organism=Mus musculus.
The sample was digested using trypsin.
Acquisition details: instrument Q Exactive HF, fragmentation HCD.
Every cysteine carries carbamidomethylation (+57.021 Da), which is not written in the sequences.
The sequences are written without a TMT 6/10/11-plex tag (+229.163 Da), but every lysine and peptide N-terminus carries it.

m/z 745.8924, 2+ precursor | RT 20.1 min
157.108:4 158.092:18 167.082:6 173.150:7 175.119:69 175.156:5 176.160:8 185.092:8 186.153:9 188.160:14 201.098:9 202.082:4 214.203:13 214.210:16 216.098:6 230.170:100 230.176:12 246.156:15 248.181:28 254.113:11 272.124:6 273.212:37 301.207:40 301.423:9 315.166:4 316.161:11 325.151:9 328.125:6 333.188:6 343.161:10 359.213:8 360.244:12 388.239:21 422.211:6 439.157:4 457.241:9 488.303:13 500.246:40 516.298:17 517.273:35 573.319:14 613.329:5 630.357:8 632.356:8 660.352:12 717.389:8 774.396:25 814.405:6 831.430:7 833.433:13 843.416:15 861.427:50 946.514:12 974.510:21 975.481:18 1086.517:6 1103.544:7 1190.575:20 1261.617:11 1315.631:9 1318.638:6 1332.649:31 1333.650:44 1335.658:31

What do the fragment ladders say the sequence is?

The precursor appears at m/z 745.8924 with charge 2+; its neutral mass is 1489.770 Da.

y fragments, read from the C-terminus, starting with one water and one proton (19.018):
y1 175.119: +156.101 = R
y2 246.156: +71.037 = A
y3 333.188: +87.032 = S
y5 517.273: +184.085 = a gap that may be P + S (this step gives no order)
y6 630.357: +113.084 = L/I
y7 717.389: +87.032 = S
y8 831.430: +114.041 = N
y10 975.481: +144.051 = a gap that may be G + S (this step gives no order)
y11 1103.544: +128.063 = Q
y12 1190.575: +87.031 = S
From the final y ion to the whole peptide (MH+): 300.20 = A with the terminal +229.16

b ions, from the N-terminus, starting at a proton (1.007):
b1 301.207: +300.200 = A with the terminal +229.16
b2 388.239: +87.032 = S
b3 516.298: +128.059 = Q
b4 573.319: +57.021 = G
b5 660.352: +87.033 = S
b6 774.396: +114.044 = N
b7 861.427: +87.031 = S
b8 974.510: +113.083 = L/I

Combined: ASQGSNSL<184.085>SAR. These steps give only the mass of each gap. I and L are not distinguished.

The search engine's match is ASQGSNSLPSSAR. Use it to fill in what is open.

PS weighs 184.085, for the gap of 184.085.
Calculated mass 1489.769 Da; observed 1489.770 Da.

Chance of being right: 0.99
Explained peaks: 157.108 y1-H2O, 158.092 y1-NH3, 167.082 int(PS-H2O), 175.119 y1, 185.092 int(PS), 202.082 int(SN), 216.098 int(SQ), 230.170 intact tag, 246.156 y2, 254.113 int(PSS-H2O), 272.124 int(PSS), 273.212 a1, 301.207 b1, 315.166 int(NSL), 316.161 y3-NH3, 333.188 y3, 343.161 int(PSSA), 360.244 a2, 388.239 b2, 488.303 a3, 500.246 y5-NH3, 516.298 b3, 517.273 y5, 573.319 b4, 613.329 y6-NH3, 630.357 y6, 632.356 a5, 660.352 b5, 717.389 y7, 774.396 b6, 814.405 y8-NH3, 831.430 y8, 833.433 a7, 843.416 b7-H2O, 861.427 b7, 946.514 a8, 974.510 b8, 975.481 y10, 1086.517 y11-NH3, 1103.544 y11, 1190.575 y12